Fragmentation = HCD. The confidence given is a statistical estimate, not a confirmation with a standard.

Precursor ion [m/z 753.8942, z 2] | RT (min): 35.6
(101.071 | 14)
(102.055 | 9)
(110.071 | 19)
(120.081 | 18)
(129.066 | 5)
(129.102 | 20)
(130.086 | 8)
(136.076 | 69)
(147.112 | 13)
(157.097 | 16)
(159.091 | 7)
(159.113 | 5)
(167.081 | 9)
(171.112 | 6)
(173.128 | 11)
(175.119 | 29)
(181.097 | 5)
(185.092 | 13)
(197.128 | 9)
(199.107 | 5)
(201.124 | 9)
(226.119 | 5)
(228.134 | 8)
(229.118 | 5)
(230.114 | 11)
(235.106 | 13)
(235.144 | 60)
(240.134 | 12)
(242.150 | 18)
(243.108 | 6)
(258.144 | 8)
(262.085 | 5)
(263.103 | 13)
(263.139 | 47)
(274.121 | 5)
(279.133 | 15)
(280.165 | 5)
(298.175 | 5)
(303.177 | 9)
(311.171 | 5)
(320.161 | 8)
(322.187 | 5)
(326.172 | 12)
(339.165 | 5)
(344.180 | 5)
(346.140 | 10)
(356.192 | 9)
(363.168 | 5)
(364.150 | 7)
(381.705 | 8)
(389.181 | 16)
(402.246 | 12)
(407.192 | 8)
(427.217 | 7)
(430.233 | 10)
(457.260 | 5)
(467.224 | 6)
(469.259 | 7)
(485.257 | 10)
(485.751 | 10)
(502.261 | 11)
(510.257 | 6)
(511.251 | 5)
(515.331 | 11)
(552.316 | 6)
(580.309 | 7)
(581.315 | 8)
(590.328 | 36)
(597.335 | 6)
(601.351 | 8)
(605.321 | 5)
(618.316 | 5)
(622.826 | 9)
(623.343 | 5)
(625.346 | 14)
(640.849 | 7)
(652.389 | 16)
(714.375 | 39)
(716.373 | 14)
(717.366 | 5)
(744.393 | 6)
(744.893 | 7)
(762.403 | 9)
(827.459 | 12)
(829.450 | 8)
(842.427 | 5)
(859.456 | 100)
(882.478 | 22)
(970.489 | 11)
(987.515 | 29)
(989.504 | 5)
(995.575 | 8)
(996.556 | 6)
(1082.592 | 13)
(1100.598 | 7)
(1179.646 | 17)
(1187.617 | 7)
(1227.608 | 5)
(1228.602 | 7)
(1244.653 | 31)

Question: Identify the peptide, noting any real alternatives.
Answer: YVGSIQPHGVFFR
Confidence: 99%
Other contenders: none close

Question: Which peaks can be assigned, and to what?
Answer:
m/z 859.456: y7
m/z 136.076: imm(Y)
m/z 235.144: a2
m/z 263.139: b2
m/z 1244.653: y11
m/z 987.515: y8
m/z 175.119: y1
m/z 129.102: internal VG-CO
m/z 110.071: imm(H)
m/z 120.081: imm(F)
m/z 242.150: internal IQ
m/z 389.181: b4-H2O
m/z 157.097: internal VG
m/z 625.346: y5
m/z 101.071: imm(Q)
m/z 240.134: internal GSI-H2O
m/z 970.489: y8-NH3
m/z 173.128: internal SI-CO
m/z 502.261: b5-H2O
m/z 430.233: y7++
m/z 485.751: y8-NH3++
m/z 201.124: internal SI
m/z 762.403: y6
m/z 622.826: y11++
m/z 320.161: b3
m/z 381.705: y6++
m/z 407.192: b4
m/z 258.144: internal GSI
m/z 1100.598: y9
m/z 469.259: y3
m/z 744.893: p-H2O++
m/z 226.119: internal QP
m/z 842.427: y7-NH3
m/z 322.187: y2

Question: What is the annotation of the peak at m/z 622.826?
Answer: That peak, m/z 622.826, is y11++: the last 11 residues (GSIQPHGVFFR), charge 2+.

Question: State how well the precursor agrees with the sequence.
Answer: Against the calculated m/z of 753.8962, the error is -2.7 ppm.

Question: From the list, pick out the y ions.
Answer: y1, y2, y3, y5, y6, y7, y8, y9 and y11.